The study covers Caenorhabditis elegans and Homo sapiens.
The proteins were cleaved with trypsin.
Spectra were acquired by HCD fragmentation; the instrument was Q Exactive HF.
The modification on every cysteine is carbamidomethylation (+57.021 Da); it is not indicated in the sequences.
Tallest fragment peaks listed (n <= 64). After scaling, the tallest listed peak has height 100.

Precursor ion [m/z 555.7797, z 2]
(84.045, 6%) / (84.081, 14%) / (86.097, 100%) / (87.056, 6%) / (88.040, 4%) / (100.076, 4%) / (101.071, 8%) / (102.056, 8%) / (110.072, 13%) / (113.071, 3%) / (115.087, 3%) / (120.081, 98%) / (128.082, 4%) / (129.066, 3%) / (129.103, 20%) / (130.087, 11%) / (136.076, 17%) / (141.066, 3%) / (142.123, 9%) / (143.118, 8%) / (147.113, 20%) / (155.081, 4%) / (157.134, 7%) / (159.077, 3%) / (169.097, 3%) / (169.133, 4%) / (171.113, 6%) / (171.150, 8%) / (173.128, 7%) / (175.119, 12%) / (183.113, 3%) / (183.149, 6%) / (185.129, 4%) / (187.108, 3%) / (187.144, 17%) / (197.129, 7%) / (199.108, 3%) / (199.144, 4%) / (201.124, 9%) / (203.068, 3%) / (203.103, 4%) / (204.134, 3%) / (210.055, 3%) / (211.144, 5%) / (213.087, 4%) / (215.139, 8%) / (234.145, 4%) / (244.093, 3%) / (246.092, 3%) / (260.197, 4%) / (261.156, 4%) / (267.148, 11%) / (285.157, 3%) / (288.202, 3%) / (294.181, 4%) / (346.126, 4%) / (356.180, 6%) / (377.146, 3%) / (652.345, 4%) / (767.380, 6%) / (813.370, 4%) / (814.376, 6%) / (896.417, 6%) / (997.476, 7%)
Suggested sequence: ITEDFNMLK (confidence 0.99)
Mods: none | Formula: C49H79N11O16S | Precursor mass error: +1.9 ppm | Backbone bonds with an ion: 6 of 8 | Protein: Mitotic chromosome and X-chromosome-associated protein mix-1 (mix-1, Q09591) | Residues: 1023-1031 | Residues the ladder does not order: F5-M7
Fragment ions: 84.045: imm E-H2O; 84.081: imm K-NH3; 86.097: imm L/I; 87.056: imm N; 88.040: imm D; 102.056: imm E; 120.081: imm F; 129.103: y1-H2O; 130.087: y1-NH3; 147.113: y1; 187.144: a2; 197.129: b2-H2O; 215.139: b2; 246.092: internal-NM; 260.197: y2; 346.126: internal-TED; 377.146: internal-DFN; 652.345: y5; 767.380: y6; 896.417: y7; 997.476: y8